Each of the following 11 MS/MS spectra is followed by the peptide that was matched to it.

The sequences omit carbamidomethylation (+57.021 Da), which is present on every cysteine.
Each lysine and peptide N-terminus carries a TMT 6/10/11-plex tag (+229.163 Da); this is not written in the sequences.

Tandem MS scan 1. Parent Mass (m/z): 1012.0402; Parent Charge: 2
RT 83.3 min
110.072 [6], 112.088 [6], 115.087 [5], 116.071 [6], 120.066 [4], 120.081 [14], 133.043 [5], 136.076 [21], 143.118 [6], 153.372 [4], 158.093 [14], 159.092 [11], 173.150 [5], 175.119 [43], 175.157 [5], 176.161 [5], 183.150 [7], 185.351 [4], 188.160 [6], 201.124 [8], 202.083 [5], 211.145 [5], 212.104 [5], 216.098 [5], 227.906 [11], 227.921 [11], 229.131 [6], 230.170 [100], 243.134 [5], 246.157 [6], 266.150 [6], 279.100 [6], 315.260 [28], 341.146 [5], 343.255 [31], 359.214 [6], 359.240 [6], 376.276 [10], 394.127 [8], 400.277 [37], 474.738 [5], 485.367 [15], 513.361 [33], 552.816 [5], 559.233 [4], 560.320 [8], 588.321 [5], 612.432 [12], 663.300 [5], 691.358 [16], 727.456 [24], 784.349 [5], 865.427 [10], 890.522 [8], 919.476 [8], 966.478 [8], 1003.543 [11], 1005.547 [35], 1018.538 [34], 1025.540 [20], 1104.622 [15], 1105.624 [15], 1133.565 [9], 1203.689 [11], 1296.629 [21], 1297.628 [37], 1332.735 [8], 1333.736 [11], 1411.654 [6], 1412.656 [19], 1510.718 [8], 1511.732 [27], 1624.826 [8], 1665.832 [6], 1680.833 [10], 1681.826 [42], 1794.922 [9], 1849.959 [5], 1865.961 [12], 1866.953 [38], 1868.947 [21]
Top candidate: LGLVDYDVVEMSNLAR
Certainty: 0.99
Chemical formula: C86[13C]4H148N21[15N]O28S
Calculated monoisotopic mass: 2022.0659 Da
Cleavages seen: 14 of 15
Protein's organism: Homo sapiens
Stretches of unproven order: S12-N13
Matched peaks: 112.088 immonium R-NH3 | 136.076 immonium Y | 158.093 y1-NH3 | 175.119 y1 | 202.083 internal SN | 229.131 y2-NH3 | 230.170 cleaved tag | 246.157 y2 | 279.100 internal DY | 315.260 a1 | 343.255 b1 | 359.240 y3 | 394.127 internal DYD | 400.277 b2 | 485.367 a3 | 513.361 b3 | 560.320 y5 | 612.432 b4 | 691.358 y6 | 727.456 b5 | 890.522 b6 | 919.476 y8 | 1003.543 parent-NH3++ | 1005.547 b7 | 1018.538 y9 | 1104.622 b8 | 1105.624 b8 isotope | 1133.565 y10 | 1203.689 b9 | 1296.629 y11 | 1332.735 b10 | 1333.736 b10 isotope | 1411.654 y12 | 1510.718 y13 | 1680.833 y15

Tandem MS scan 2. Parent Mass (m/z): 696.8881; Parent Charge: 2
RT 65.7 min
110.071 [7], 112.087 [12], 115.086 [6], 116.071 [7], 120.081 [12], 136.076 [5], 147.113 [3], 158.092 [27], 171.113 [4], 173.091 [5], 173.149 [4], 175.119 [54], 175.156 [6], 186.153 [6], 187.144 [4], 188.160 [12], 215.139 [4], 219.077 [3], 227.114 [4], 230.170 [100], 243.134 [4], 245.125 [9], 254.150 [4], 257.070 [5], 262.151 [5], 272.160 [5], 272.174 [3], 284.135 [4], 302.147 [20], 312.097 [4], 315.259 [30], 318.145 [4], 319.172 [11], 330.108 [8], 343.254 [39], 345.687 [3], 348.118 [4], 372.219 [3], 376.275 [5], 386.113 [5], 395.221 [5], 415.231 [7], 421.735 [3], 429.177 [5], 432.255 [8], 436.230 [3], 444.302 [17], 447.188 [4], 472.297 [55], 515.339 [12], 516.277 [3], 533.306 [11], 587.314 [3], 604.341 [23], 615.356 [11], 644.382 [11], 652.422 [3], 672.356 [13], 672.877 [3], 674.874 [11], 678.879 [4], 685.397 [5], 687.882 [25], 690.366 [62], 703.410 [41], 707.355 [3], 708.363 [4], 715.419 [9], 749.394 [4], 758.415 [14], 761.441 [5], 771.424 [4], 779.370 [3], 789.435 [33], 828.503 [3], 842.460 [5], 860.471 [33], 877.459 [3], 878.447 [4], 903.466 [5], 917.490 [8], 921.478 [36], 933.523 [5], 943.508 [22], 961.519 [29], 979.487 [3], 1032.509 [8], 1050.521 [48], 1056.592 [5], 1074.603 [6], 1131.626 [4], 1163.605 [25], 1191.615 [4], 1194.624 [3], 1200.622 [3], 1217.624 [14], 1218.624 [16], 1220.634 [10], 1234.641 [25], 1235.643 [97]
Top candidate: IATEAIENFR
Certainty: 0.99
Chemical formula: C59[13C]4H102N15[15N]O19
Calculated monoisotopic mass: 1391.7612 Da
Cleavages seen: 8 of 9
Protein's organism: Homo sapiens
Stretches of unproven order: N8-F9
Matched peaks: 112.087 immonium R-NH3 | 120.081 immonium F | 158.092 y1-NH3 | 175.119 y1 | 230.170 cleaved tag | 315.259 a1 | 343.254 b1 | 436.230 y3 | 515.339 b3 | 644.382 b4 | 687.882 parent-H2O++ | 715.419 b5 | 749.394 y6 | 828.503 b6 | 979.487 y8 | 1032.509 y9-H2O | 1050.521 y9

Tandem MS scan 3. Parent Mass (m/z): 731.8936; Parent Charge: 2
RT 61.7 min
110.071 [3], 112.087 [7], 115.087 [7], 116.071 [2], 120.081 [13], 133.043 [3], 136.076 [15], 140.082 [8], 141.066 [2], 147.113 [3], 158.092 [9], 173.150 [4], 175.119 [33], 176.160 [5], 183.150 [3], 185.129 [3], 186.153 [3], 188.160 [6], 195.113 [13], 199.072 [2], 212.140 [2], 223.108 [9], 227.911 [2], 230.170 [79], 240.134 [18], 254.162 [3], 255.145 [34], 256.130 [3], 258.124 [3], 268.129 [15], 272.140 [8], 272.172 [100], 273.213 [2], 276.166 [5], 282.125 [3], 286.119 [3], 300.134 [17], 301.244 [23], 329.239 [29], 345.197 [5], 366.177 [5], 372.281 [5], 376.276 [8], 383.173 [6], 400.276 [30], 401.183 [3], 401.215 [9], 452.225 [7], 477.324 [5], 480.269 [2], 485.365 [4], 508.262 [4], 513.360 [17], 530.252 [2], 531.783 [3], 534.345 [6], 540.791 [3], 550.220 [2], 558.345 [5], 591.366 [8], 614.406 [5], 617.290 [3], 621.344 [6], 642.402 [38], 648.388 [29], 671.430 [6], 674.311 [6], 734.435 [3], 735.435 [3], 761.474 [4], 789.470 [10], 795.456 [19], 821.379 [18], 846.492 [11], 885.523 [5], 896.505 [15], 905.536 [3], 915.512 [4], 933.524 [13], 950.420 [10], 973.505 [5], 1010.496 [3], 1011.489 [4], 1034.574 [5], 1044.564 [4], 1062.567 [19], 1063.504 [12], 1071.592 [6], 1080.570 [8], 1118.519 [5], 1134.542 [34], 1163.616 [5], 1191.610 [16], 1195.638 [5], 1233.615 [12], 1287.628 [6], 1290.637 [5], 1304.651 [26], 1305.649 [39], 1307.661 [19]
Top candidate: VALEFGSEEPR
Certainty: 0.99
Chemical formula: C62[13C]4H104N15[15N]O21
Calculated monoisotopic mass: 1461.7666 Da
Cleavages seen: 10 of 10
Protein's organism: Homo sapiens
Stretches of unproven order: none
Matched peaks: 112.087 immonium R-NH3 | 120.081 immonium F | 158.092 y1-NH3 | 175.119 y1 | 185.129 internal AL | 230.170 cleaved tag | 254.162 y2-H2O | 255.145 y2-NH3 | 272.172 y2 | 301.244 a1 | 329.239 b1 | 372.281 a2 | 400.276 b2 | 401.215 y3 | 485.365 a3 | 513.360 b3 | 530.252 y4 | 614.406 a4 | 617.290 y5 | 642.402 b4 | 674.311 y6 | 761.474 a5 | 789.470 b5 | 821.379 y7 | 846.492 b6 | 915.512 b7-H2O | 933.524 b7 | 950.420 y8 | 1034.574 a8 | 1044.564 b8-H2O | 1062.567 b8 | 1063.504 y9 | 1134.542 y10 | 1163.616 a9 | 1191.610 b9

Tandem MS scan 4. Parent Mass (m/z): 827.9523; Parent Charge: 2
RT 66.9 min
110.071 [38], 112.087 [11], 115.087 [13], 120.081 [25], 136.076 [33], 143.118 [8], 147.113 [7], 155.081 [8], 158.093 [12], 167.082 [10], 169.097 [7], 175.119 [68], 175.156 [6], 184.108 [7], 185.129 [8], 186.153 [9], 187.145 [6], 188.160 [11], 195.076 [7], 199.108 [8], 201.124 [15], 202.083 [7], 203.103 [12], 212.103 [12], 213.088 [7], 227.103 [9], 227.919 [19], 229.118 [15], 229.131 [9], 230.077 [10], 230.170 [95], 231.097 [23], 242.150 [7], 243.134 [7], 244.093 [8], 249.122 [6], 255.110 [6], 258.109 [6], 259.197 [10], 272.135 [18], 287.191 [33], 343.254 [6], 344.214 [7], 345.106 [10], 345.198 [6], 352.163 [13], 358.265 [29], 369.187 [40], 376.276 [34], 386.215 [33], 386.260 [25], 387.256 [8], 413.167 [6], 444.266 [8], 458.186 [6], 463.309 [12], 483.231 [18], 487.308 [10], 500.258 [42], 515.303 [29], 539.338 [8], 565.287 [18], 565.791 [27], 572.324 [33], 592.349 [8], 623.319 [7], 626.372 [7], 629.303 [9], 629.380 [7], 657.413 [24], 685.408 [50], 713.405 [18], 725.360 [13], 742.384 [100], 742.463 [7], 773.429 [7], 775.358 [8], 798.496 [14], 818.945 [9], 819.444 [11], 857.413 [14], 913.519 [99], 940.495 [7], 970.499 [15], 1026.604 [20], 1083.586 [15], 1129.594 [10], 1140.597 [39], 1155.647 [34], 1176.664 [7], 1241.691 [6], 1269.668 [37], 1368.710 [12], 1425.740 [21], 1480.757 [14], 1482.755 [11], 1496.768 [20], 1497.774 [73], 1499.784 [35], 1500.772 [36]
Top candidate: GVEGLIDIENPNR
Certainty: 0.99
Chemical formula: C68[13C]4H120N19[15N]O24
Calculated monoisotopic mass: 1653.8889 Da
Cleavages seen: 11 of 12
Protein's organism: Homo sapiens
Stretches of unproven order: P11-N12
Matched peaks: 112.087 immonium R-NH3 | 158.093 y1-NH3 | 175.119 y1 | 184.108 internal NP-CO | 201.124 internal VE-CO | 212.103 internal NP | 229.118 internal VE | 230.170 cleaved tag | 243.134 internal IE | 244.093 internal EN | 259.197 a1 | 272.135 y2-NH3 | 287.191 b1 | 358.265 a2 | 369.187 y3-NH3 | 386.215 y3 | 386.260 b2 | 483.231 y4-NH3 | 487.308 a3 | 500.258 y4 | 515.303 b3 | 572.324 b4 | 629.303 y5 | 657.413 a5 | 685.408 b5 | 725.360 y6-NH3 | 742.384 y6 | 798.496 b6 | 818.945 parent-H2O++ | 819.444 parent-NH3++ | 857.413 y7 | 913.519 b7 | 970.499 y8 | 1026.604 b8 | 1083.586 y9 | 1140.597 y10 | 1155.647 b9 | 1368.710 y12

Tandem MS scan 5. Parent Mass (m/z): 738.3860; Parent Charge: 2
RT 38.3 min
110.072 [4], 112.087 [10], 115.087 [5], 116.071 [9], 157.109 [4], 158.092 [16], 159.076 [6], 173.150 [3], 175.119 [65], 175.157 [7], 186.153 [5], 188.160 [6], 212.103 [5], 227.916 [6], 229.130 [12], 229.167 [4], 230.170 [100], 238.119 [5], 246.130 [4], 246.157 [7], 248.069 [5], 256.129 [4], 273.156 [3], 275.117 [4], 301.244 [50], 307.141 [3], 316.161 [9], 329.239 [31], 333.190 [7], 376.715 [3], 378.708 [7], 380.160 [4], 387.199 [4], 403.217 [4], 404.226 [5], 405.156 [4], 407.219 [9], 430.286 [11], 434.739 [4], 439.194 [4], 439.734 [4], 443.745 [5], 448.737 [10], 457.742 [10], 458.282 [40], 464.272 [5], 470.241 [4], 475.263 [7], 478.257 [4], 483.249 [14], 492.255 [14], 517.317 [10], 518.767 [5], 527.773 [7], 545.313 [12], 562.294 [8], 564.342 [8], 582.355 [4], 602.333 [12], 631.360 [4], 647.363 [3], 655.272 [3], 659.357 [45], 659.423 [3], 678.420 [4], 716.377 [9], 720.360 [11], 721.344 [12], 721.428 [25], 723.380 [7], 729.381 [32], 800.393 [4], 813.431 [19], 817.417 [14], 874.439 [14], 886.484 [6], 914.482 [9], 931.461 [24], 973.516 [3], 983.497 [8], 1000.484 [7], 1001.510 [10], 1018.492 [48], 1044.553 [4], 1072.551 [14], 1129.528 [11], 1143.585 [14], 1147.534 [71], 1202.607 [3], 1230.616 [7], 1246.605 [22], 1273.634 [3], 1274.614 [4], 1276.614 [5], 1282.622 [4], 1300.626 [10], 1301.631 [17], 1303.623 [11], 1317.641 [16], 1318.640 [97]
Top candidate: VESGGPGTSAASAR
Certainty: 0.99
Chemical formula: C57[13C]4H103N18[15N]O23
Calculated monoisotopic mass: 1474.7579 Da
Cleavages seen: 13 of 13
Protein's organism: Homo sapiens
Stretches of unproven order: none
Matched peaks: 112.087 immonium R-NH3 | 157.109 y1-H2O | 158.092 y1-NH3 | 159.076 internal GT | 175.119 y1 | 212.103 internal GGP | 229.130 y2-NH3 | 230.170 cleaved tag | 238.119 internal PGT-H2O | 246.157 y2 | 256.129 internal PGT | 301.244 a1 | 316.161 y3-NH3 | 329.239 b1 | 333.190 y3 | 387.199 y4-NH3 | 404.226 y4 | 430.286 a2 | 458.282 b2 | 475.263 y5 | 517.317 a3 | 545.313 b3 | 562.294 y6 | 602.333 b4 | 631.360 a5 | 659.357 b5 | 720.360 y8 | 729.381 parent-H2O++ | 800.393 y9-NH3 | 813.431 b7 | 817.417 y9 | 874.439 y10 | 886.484 a8 | 914.482 b8 | 931.461 y11 | 973.516 a9 | 983.497 b9-H2O | 1000.484 y12-H2O | 1001.510 b9 | 1018.492 y12 | 1044.553 a10 | 1072.551 b10 | 1129.528 y13-H2O | 1143.585 b11 | 1147.534 y13 | 1230.616 b12

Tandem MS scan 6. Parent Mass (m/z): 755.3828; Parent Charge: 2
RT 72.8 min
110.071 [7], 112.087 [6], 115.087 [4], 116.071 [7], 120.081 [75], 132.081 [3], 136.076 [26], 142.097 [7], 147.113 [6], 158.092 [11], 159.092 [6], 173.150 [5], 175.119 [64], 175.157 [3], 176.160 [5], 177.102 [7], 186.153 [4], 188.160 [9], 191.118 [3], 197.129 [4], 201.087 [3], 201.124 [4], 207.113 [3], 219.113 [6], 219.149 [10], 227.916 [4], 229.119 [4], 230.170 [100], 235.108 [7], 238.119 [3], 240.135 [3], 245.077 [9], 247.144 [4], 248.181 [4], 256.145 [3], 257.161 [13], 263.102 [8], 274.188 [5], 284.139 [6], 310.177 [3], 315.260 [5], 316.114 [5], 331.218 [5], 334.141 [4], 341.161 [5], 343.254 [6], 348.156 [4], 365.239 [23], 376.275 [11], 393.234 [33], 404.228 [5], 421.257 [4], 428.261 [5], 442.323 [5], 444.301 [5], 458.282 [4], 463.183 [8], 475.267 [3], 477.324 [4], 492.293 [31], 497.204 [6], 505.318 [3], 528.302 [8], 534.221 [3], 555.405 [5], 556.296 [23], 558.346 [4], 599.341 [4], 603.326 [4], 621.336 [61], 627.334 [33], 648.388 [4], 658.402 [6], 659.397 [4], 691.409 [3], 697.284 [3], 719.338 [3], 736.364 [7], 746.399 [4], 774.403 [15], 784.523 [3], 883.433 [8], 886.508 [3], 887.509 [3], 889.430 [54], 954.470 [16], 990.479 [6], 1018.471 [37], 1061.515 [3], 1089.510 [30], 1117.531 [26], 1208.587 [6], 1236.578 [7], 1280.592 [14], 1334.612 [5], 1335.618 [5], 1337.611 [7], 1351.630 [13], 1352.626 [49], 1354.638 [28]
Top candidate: YYAFDEAFVR
Certainty: 0.99
Chemical formula: C70[13C]4H101N14[15N]O19
Calculated monoisotopic mass: 1508.7503 Da
Cleavages seen: 9 of 9
Protein's organism: Homo sapiens
Stretches of unproven order: none
Matched peaks: 112.087 immonium R-NH3 | 120.081 immonium F | 136.076 immonium Y | 158.092 y1-NH3 | 175.119 y1 | 191.118 internal AF-CO | 201.087 internal EA | 207.113 internal YA-CO | 219.113 internal AF | 219.149 internal FV-CO | 230.170 cleaved tag | 235.108 internal YA | 245.077 internal DE | 247.144 internal FV | 257.161 y2-NH3 | 263.102 internal FD | 274.188 y2 | 316.114 internal DEA | 334.141 internal AFD | 348.156 internal EAF | 365.239 a1 | 393.234 b1 | 404.228 y3-NH3 | 421.257 y3 | 463.183 internal AFDE | 475.267 y4-NH3 | 492.293 y4 | 497.204 internal YAFD | 528.302 a2 | 556.296 b2 | 599.341 a3 | 603.326 y5-H2O | 621.336 y5 | 627.334 b3 | 719.338 y6-NH3 | 736.364 y6 | 774.403 b4 | 883.433 y7 | 889.430 b5 | 954.470 y8 | 990.479 a6 | 1018.471 b6 | 1061.515 a7 | 1089.510 b7 | 1117.531 y9 | 1208.587 a8 | 1236.578 b8

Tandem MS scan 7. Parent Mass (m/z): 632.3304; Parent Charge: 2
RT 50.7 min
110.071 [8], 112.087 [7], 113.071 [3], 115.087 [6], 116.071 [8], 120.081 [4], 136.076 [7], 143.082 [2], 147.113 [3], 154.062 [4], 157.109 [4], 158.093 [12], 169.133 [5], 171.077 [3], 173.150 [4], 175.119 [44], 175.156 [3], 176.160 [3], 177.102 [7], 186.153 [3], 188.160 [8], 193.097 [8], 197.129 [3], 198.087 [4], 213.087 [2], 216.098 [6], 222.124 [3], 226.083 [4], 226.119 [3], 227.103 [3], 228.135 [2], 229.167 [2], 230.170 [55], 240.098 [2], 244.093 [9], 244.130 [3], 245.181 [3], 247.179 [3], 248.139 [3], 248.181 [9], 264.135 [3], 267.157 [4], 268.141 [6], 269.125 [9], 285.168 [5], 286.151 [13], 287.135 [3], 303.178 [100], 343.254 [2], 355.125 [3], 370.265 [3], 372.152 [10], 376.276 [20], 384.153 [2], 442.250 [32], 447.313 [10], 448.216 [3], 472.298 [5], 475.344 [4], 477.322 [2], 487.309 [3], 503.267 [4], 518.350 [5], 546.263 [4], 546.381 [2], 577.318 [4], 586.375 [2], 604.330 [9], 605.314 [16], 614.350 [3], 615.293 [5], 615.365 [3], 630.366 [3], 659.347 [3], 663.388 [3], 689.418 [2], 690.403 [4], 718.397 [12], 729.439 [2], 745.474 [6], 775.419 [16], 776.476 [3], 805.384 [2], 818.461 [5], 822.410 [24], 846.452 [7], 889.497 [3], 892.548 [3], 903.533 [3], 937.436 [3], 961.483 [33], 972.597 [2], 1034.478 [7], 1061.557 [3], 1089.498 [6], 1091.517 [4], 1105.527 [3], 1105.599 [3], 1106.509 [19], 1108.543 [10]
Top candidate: PDYLGADQR
Certainty: 0.99
Chemical formula: C52[13C]4H87N14[15N]O18
Calculated monoisotopic mass: 1262.6458 Da
Cleavages seen: 8 of 8
Protein's organism: Homo sapiens
Stretches of unproven order: none
Matched peaks: 112.087 immonium R-NH3 | 136.076 immonium Y | 157.109 y1-H2O | 158.093 y1-NH3 | 175.119 y1 | 216.098 internal DQ-CO | 230.170 cleaved tag | 244.093 internal DQ | 285.168 y2-H2O | 286.151 y2-NH3 | 303.178 y2 | 372.152 internal GADQ | 442.250 b2 | 546.263 y5 | 577.318 a3 | 605.314 b3 | 659.347 y6 | 690.403 a4 | 718.397 b4 | 775.419 b5 | 805.384 y7-NH3 | 818.461 a6 | 822.410 y7 | 846.452 b6 | 937.436 y8 | 961.483 b7

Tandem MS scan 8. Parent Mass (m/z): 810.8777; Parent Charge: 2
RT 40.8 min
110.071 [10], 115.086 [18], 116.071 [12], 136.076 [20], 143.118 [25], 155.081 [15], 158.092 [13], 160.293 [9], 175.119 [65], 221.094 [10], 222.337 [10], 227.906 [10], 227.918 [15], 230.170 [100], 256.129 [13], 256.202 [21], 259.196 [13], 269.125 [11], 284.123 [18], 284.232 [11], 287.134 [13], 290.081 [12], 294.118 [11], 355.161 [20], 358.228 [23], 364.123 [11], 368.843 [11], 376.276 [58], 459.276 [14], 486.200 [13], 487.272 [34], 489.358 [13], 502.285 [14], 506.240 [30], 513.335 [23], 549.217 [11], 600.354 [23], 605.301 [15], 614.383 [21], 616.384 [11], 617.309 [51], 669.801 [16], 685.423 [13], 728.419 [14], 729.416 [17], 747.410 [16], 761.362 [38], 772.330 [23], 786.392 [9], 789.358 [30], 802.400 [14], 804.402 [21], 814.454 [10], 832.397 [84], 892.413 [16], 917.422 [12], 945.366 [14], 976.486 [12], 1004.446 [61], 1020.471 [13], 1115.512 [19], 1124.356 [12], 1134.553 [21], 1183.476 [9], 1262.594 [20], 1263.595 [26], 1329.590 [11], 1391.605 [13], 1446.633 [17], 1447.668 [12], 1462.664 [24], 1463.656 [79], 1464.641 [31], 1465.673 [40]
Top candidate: GSQDSGAPGEAMER
Certainty: 0.99
Chemical formula: C61[13C]4H106N19[15N]O26S
Calculated monoisotopic mass: 1619.7412 Da
Cleavages seen: 7 of 13
Protein's organism: Homo sapiens
Stretches of unproven order: G1-Q3, P8-E10, A11-E13
Matched peaks: 158.092 y1-NH3 | 175.119 y1 | 230.170 cleaved tag | 259.196 a1 | 284.123 internal PGE | 287.134 y2-NH3 | 355.161 internal APGE | 486.200 internal PGEAM | 502.285 b3 | 506.240 y4 | 617.309 b4 | 761.362 b6 | 772.330 y7-NH3 | 789.358 y7 | 804.402 a7 | 832.397 b7 | 917.422 y9 | 1004.446 y10 | 1115.512 b10 | 1446.633 b13

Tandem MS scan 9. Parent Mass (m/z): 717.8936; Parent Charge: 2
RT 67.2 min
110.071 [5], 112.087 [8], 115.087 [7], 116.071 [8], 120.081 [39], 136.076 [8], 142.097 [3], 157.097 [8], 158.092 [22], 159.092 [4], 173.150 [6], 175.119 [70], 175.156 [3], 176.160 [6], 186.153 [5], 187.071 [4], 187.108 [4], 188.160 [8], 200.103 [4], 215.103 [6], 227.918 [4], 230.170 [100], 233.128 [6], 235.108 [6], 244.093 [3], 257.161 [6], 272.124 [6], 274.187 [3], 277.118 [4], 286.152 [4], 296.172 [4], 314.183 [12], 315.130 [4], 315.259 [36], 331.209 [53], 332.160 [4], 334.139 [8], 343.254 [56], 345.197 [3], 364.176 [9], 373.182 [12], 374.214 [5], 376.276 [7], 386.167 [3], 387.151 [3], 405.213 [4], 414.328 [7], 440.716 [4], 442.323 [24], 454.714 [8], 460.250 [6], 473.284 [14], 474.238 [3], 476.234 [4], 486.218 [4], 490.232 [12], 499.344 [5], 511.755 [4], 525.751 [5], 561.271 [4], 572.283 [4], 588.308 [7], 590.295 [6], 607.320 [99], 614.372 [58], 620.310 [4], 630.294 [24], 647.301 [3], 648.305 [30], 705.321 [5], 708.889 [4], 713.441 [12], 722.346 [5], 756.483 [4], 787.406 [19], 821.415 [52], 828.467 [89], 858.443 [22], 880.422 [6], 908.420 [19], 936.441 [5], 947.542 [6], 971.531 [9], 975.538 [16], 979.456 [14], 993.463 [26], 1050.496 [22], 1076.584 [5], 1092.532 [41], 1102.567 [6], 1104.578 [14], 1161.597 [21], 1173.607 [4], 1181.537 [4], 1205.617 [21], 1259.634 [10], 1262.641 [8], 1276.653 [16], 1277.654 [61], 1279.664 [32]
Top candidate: LVGDVDFEGVR
Certainty: 0.99
Chemical formula: C61[13C]4H104N15[15N]O20
Calculated monoisotopic mass: 1433.7717 Da
Cleavages seen: 10 of 10
Protein's organism: Homo sapiens
Stretches of unproven order: none
Matched peaks: 112.087 immonium R-NH3 | 120.081 immonium F | 157.097 internal VG | 158.092 y1-NH3 | 175.119 y1 | 187.071 internal EG | 187.108 internal DV-CO | 215.103 internal DV | 230.170 cleaved tag | 257.161 y2-NH3 | 272.124 internal VGD | 274.187 y2 | 277.118 internal FE | 314.183 y3-NH3 | 315.259 a1 | 331.209 y3 | 334.139 internal FEG | 343.254 b1 | 387.151 internal GDVD | 414.328 a2 | 442.323 b2 | 460.250 y4 | 499.344 b3 | 590.295 y5-NH3 | 607.320 y5 | 614.372 b4 | 705.321 y6-NH3 | 708.889 parent-H2O++ | 713.441 b5 | 722.346 y6 | 821.415 y7 | 828.467 b6 | 936.441 y8 | 947.542 a7 | 975.538 b7 | 993.463 y9 | 1076.584 a8 | 1092.532 y10 | 1104.578 b8 | 1161.597 b9

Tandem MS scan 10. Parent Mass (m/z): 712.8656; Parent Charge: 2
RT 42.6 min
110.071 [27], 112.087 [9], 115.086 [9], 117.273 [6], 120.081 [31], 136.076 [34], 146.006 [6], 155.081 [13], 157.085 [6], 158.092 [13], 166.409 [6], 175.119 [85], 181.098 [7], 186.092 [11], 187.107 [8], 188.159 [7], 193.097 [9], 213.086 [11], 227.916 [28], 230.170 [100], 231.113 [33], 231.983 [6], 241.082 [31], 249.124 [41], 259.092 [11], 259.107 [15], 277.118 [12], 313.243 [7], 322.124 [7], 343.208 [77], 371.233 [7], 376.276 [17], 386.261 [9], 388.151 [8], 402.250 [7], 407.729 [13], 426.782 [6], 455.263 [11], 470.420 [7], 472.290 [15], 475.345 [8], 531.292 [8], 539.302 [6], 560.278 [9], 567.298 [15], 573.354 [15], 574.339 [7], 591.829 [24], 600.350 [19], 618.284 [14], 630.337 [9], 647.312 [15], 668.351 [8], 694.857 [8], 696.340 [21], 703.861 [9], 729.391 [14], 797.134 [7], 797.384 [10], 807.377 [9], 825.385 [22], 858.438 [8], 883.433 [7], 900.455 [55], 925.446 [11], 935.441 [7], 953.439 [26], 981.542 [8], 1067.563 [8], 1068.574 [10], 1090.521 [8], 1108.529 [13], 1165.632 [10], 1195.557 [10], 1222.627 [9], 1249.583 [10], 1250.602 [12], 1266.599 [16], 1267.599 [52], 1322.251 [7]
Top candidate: SSYEEQPTVR
Certainty: 0.99
Chemical formula: C58[13C]4H98N15[15N]O22
Calculated monoisotopic mass: 1423.7146 Da
Cleavages seen: 6 of 9
Protein's organism: Homo sapiens
Stretches of unproven order: S2-Y3, P7-V9
Matched peaks: 112.087 immonium R-NH3 | 136.076 immonium Y | 158.092 y1-NH3 | 175.119 y1 | 230.170 cleaved tag | 455.263 y4-NH3 | 472.290 y4 | 539.302 a3 | 567.298 b3 | 600.350 y5 | 668.351 a4 | 696.340 b4 | 703.861 parent-H2O++ | 729.391 y6 | 797.384 a5 | 807.377 b5-H2O | 825.385 b5 | 858.438 y7 | 925.446 a6 | 935.441 b6-H2O | 953.439 b6 | 1090.521 y9-H2O | 1108.529 y9 | 1250.602 b9

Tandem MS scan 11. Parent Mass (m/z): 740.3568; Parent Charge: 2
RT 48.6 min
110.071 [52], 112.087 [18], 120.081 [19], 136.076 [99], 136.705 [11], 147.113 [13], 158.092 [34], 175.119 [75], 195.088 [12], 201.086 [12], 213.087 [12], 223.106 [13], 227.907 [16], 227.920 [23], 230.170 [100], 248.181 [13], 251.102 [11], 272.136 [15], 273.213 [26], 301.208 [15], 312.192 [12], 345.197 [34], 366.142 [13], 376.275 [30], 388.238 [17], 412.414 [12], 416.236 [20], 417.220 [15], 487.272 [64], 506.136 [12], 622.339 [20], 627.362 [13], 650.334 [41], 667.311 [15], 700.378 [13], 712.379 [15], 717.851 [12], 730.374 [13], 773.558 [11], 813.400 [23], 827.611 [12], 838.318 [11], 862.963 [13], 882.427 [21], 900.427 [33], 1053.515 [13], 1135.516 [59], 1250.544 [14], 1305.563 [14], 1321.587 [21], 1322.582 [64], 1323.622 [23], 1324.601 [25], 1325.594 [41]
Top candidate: DAAYYSYQNR
Certainty: 0.99
Chemical formula: C63[13C]4H95N16[15N]O21
Calculated monoisotopic mass: 1478.6993 Da
Cleavages seen: 8 of 9
Protein's organism: Homo sapiens
Stretches of unproven order: Q8-N9
Matched peaks: 112.087 immonium R-NH3 | 136.076 immonium Y | 158.092 y1-NH3 | 175.119 y1 | 223.106 internal YS-CO | 230.170 cleaved tag | 251.102 internal YS | 272.136 y2-NH3 | 345.197 b1 | 388.238 a2 | 416.236 b2 | 417.220 y3 | 487.272 b3 | 622.339 a4 | 650.334 b4 | 667.311 y5 | 813.400 b5 | 882.427 b6-H2O | 900.427 b6 | 1135.516 y9

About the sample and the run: This sample is of Homo sapiens origin. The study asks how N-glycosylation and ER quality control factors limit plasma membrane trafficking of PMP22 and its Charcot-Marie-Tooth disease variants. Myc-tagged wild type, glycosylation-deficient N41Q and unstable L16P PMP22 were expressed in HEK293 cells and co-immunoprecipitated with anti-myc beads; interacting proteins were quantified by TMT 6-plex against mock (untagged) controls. Experimental condition: strain: HEK293; material: cell lysate; treatment: anti-myc co-immunoprecipitation (PMP22 bait); extract: anti-myc immunoprecipitate; method: TMT 6-plex, MudPIT LC-MS/MS. Protein digestion was performed with trypsin. The peptide ions were fragmented by HCD.